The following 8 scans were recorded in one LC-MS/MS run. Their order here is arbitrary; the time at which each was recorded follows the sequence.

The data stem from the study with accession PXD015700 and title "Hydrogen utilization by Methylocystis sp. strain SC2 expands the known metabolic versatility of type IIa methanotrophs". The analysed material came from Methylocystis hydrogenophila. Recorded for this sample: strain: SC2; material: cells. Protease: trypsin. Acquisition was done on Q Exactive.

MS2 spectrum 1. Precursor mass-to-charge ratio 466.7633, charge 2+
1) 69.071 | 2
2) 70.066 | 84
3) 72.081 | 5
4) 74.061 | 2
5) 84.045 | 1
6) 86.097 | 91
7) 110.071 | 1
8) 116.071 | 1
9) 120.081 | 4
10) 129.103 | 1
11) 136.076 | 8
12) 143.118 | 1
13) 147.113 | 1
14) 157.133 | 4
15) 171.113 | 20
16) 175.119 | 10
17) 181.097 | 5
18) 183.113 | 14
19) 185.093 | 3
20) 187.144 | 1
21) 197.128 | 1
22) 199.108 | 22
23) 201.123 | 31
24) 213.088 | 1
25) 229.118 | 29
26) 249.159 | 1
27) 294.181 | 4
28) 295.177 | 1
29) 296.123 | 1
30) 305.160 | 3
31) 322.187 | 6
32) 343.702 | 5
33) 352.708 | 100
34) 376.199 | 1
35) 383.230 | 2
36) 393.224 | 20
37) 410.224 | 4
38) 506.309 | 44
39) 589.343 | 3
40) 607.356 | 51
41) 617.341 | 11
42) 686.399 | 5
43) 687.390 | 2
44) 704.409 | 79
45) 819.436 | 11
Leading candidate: IDPTLAFR
Conf.: 0.99
Annotation:
175.12 y1+
322.19 y2+
393.22 y3+
506.31 y4+
607.36 y5+
704.41 y6+
352.71 y6++
819.44 y7+
410.22 y7++
229.12 b2+
305.16 y2-NH3+
376.20 y3-NH3+
589.34 y5-H2O+
295.18 y5-H2O++
686.40 y6-H2O+
343.70 y6-H2O++
201.12 a2+
171.11 int PT-CO
181.10 int PT-H2O
185.09 int DP-CO
199.11 int PT
213.09 int DP
383.23 int PTLA
70.07 immonium P
74.06 immonium T
86.10 immonium L/I
120.08 immonium F
RT (min): 63.0

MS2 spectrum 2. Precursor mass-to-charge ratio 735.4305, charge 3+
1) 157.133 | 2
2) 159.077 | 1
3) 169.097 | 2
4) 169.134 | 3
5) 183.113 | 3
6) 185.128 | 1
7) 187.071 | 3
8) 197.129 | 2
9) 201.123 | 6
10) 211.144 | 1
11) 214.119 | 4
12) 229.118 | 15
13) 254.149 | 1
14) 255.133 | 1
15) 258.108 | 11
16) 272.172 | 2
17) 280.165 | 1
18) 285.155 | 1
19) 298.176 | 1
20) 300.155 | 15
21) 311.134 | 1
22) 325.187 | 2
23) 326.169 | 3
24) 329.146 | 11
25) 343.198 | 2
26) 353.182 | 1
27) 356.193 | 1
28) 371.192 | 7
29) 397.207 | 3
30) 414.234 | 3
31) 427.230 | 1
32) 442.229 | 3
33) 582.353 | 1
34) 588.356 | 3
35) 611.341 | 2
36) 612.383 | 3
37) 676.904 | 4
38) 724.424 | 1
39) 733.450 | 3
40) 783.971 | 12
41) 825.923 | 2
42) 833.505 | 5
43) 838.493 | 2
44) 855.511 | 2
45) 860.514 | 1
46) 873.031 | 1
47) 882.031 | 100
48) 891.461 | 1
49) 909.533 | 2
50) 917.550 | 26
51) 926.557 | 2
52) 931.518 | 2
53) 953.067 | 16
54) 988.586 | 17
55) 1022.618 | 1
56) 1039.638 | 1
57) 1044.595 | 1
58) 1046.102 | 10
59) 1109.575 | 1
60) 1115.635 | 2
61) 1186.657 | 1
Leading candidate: LDAAAPVTIEALLAAGVVTRPR
Conf.: 0.99
Annotation:
272.17 y2+
855.51 y8+
926.56 y9+
1039.64 y10+
612.38 y12++
676.90 y13++
733.45 y14++
783.97 y15++
833.51 y16++
882.03 y17++
917.55 y18++
953.07 y19++
988.59 y20++
1046.10 y21++
229.12 b2+
300.16 b3+
371.19 b4+
442.23 b5+
838.49 y8-NH3+
909.53 y9-NH3+
1022.62 y10-NH3+
873.03 y17-H2O++
353.18 b4-H2O+
201.12 a2+
343.20 a4+
414.23 a5+
157.13 int AL-CO
159.08 int DA-CO
169.10 int AP
169.13 int PV-CO
185.13 int AL
187.07 int DA
197.13 int PV
214.12 int AAA
258.11 int DAA
280.17 int PVT-H2O
298.18 int PVT
329.15 int DAAA
611.34 int PVTIEA
RT (min): 112.5

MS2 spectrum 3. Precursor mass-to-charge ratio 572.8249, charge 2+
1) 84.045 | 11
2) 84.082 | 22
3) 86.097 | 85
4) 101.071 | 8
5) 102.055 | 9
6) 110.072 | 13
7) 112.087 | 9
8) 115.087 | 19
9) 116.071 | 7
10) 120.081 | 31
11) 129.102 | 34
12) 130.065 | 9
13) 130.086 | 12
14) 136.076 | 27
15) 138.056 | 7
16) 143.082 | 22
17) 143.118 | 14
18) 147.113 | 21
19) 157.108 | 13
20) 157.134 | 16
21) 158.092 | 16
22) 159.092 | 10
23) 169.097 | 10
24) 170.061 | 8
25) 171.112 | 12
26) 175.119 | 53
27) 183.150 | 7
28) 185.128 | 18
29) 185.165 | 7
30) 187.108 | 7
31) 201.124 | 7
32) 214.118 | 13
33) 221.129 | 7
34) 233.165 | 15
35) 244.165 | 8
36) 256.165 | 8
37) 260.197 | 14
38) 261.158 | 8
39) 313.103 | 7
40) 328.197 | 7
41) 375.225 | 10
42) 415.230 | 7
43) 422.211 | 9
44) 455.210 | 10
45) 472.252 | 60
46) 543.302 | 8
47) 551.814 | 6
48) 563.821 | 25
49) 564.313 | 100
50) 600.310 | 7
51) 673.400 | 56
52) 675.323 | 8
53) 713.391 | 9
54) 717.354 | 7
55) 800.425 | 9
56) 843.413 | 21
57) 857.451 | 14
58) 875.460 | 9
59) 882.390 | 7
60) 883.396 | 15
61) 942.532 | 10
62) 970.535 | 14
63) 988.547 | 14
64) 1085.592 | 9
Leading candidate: RLSDQISGLR
Conf.: 0.99
Annotation:
175.12 y1+
673.40 y6+
875.46 y8+
988.55 y9+
472.25 b4+
600.31 b5+
713.39 b6+
800.43 b7+
857.45 b8+
970.54 b9+
157.11 y1-H2O+
158.09 y1-NH3+
328.20 y3-NH3+
415.23 y4-NH3+
942.53 a9+
563.82 p-H2O++
564.31 p-NH3++
143.12 int GL-CO
171.11 int GL
201.12 int LS
84.05 immonium Q-NH3
86.10 immonium L/I
101.07 immonium Q
112.09 immonium R-NH3
RT (min): 39.3

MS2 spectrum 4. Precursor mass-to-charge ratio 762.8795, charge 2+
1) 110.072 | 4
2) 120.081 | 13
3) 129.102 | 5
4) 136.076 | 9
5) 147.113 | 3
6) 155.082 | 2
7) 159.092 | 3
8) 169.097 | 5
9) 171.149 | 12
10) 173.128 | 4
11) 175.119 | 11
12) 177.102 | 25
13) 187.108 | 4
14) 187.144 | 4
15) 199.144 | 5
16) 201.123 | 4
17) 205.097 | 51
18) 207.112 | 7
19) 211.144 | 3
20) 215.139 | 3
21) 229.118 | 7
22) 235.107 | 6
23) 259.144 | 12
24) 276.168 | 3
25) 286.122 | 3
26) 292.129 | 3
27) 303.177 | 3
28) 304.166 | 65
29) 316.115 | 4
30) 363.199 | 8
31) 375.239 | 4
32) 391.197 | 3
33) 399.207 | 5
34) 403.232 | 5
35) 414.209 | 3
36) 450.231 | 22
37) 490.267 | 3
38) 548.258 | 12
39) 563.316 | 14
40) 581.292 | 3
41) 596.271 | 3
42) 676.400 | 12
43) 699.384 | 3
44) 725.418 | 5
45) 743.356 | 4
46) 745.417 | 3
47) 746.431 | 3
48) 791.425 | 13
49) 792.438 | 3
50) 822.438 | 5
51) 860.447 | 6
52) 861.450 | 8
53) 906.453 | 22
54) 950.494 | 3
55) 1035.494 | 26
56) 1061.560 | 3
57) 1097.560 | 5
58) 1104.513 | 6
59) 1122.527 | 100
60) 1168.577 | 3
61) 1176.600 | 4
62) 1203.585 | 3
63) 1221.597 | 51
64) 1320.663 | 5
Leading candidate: GFVVSEDDLLSSTR
Conf.: 0.99
Annotation:
175.12 y1+
276.17 y2+
363.20 y3+
450.23 y4+
563.32 y5+
676.40 y6+
791.43 y7+
906.45 y8+
1035.49 y9+
1122.53 y10+
1221.60 y11+
1320.66 y12+
205.10 b2+
304.17 b3+
403.23 b4+
490.27 b5+
1104.51 y10-H2O+
1203.59 y11-H2O+
177.10 a2+
375.24 a4+
169.10 int VS-H2O
171.15 int VV-CO
173.13 int LS-CO
187.11 int VS
199.14 int VV
201.12 int LS
229.12 int DL
120.08 immonium F
RT (min): 76.4

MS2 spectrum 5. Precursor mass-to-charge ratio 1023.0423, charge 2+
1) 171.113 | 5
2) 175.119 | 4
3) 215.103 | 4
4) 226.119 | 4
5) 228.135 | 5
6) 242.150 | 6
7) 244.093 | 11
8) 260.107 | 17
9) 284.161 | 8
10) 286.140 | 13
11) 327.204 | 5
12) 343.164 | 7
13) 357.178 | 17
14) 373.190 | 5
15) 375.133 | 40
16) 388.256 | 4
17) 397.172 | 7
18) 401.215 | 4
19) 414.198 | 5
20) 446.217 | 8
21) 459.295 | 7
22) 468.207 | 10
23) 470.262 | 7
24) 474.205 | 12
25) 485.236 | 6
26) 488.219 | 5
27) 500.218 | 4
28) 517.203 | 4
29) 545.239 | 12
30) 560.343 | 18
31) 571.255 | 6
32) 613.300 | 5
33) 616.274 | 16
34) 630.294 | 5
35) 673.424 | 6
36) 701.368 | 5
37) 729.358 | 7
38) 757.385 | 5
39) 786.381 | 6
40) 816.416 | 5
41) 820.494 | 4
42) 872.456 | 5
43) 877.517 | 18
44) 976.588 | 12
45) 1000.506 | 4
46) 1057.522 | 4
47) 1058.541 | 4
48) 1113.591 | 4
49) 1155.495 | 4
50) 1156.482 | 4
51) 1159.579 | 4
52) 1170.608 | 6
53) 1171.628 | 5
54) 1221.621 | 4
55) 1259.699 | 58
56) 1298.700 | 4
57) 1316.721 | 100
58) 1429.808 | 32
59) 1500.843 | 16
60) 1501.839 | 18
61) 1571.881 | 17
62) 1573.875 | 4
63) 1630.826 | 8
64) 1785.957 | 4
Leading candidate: MQDVAALGPGEVGFITAQIK
Conf.: 0.99
Annotation:
388.26 y3+
459.30 y4+
560.34 y5+
673.42 y6+
820.49 y7+
877.52 y8+
976.59 y9+
1259.70 y12+
1316.72 y13+
1429.81 y14+
1500.84 y15+
1571.88 y16+
260.11 b2+
375.13 b3+
474.21 b4+
545.24 b5+
616.27 b6+
729.36 b7+
786.38 b8+
1298.70 y13-H2O+
701.37 a7+
171.11 int VA
215.10 int DV
242.15 int QI
244.09 int QD
286.14 int DVA
343.16 int QDV
357.18 int DVAA
414.20 int QDVA
1501.84 y15+ isotope
RT (min): 99.0

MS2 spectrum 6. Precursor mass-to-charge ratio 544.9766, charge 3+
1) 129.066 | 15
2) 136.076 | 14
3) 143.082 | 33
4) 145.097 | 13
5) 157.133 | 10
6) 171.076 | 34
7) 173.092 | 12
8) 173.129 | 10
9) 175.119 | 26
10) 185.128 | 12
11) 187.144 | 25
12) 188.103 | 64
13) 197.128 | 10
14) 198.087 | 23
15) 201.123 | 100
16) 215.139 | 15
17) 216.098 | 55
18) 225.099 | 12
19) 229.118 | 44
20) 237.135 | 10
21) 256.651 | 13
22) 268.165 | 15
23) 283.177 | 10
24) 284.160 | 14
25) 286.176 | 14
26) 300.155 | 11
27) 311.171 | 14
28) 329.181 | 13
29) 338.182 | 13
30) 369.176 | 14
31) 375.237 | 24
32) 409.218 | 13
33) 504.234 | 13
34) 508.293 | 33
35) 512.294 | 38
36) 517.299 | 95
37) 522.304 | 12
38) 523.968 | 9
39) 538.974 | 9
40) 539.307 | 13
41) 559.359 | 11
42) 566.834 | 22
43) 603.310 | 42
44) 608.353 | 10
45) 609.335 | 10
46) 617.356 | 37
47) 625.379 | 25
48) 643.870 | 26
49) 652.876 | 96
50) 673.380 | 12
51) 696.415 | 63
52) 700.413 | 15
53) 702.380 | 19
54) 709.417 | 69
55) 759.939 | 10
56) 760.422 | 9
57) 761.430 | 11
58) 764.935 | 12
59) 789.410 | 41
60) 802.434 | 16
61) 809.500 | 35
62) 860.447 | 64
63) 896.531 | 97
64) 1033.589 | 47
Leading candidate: NTLATVHSIALHSLR
Conf.: 0.99
Annotation:
175.12 y1+
375.24 y3+
512.29 y4+
256.65 y4++
625.38 y5+
696.42 y6+
809.50 y7+
896.53 y8+
1033.59 y9+
517.30 y9++
566.83 y10++
617.36 y11++
652.88 y12++
709.42 y13++
759.94 y14++
216.10 b2+
329.18 b3+
608.35 y5-NH3+
508.29 y9-H2O++
643.87 y12-H2O++
700.41 y13-H2O++
198.09 b2-H2O+
311.17 b3-H2O+
188.10 a2+
538.97 p-H2O+++
539.31 p-NH3+++
145.10 int AT-CO
157.13 int LA-CO
173.09 int AT
173.13 int TV-CO
185.13 int LA
187.14 int TL-CO
197.13 int TL-H2O
201.12 int TV
215.14 int TL
225.10 int HS
237.14 int VH
268.17 int TLA-H2O
286.18 int TLA
338.18 int TVH
409.22 int ATVH
RT (min): 60.4

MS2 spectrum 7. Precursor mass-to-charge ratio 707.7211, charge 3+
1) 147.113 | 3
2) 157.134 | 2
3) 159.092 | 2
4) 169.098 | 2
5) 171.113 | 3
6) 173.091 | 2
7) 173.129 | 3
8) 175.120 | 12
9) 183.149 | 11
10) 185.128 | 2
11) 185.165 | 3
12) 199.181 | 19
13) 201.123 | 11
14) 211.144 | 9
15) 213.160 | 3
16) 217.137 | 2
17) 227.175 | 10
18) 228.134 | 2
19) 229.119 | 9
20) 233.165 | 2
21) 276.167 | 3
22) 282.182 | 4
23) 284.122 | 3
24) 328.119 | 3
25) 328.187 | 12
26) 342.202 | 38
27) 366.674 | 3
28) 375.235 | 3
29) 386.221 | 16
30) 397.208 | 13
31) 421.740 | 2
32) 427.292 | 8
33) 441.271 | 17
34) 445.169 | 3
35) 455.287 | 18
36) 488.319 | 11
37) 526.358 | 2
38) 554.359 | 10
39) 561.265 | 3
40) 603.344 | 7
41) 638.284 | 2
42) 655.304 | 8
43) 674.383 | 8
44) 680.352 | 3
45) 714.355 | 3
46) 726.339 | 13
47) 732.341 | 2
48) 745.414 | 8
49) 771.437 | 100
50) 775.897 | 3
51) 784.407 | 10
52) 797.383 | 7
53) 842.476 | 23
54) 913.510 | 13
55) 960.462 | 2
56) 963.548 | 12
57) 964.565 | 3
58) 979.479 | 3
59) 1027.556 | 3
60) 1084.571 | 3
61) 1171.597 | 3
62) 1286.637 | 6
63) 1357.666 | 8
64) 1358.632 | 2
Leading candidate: IIDLVPLADSGNAAPADLLSR
Conf.: 0.99
Annotation:
175.12 y1+
375.24 y3+
488.32 y4+
603.34 y5+
674.38 y6+
771.44 y7+
386.22 y7++
842.48 y8+
421.74 y8++
913.51 y9+
1027.56 y10+
1084.57 y11+
1171.60 y12+
1286.64 y13+
1357.67 y14+
784.41 y16++
227.18 b2+
342.20 b3+
455.29 b4+
554.36 b5+
775.90 y16-NH3++
199.18 a2+
427.29 a4+
526.36 a5+
157.13 int LA-CO
169.10 int AP
173.13 int LS-CO
183.15 int PL-CO
185.13 int LA
185.17 int LV-CO
201.12 int LS
211.14 int PL
213.16 int LV
229.12 int ID
282.18 int PLA
284.12 int PAD
328.19 int DLV
397.21 int PLAD
441.27 int IDLV
RT (min): 106.4

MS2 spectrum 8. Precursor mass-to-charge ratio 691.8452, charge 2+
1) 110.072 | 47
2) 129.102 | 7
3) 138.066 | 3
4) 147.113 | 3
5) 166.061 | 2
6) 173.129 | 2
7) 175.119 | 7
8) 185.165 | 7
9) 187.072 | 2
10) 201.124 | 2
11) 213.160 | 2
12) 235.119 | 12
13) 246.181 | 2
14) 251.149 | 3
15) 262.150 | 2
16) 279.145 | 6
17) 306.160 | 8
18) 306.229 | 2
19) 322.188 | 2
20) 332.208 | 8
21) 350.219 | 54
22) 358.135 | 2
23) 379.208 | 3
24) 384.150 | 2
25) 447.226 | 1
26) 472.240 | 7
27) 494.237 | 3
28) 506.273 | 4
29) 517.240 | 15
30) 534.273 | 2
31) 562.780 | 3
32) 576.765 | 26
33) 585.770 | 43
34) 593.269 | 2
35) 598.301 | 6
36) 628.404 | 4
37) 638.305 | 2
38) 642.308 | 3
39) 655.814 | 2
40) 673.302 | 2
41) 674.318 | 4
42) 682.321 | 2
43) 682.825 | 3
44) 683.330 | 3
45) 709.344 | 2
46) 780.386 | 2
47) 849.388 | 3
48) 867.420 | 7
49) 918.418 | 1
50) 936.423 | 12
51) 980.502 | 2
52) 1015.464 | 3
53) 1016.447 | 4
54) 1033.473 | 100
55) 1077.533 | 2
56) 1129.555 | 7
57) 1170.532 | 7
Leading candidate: VIHPSQQTGEMR
Conf.: 0.99
Annotation:
175.12 y1+
306.16 y2+
593.27 y5+
849.39 y7+
936.42 y8+
1033.47 y9+
517.24 y9++
1170.53 y10+
585.77 y10++
642.31 y11++
213.16 b2+
350.22 b3+
1077.53 b10+
918.42 y8-H2O+
1015.46 y9-H2O+
1016.45 y9-NH3+
576.77 y10-H2O++
332.21 b3-H2O+
185.17 a2+
683.33 p-NH3++
187.07 int GE
235.12 int HP
251.15 int IH
110.07 immonium H
RT (min): 20.5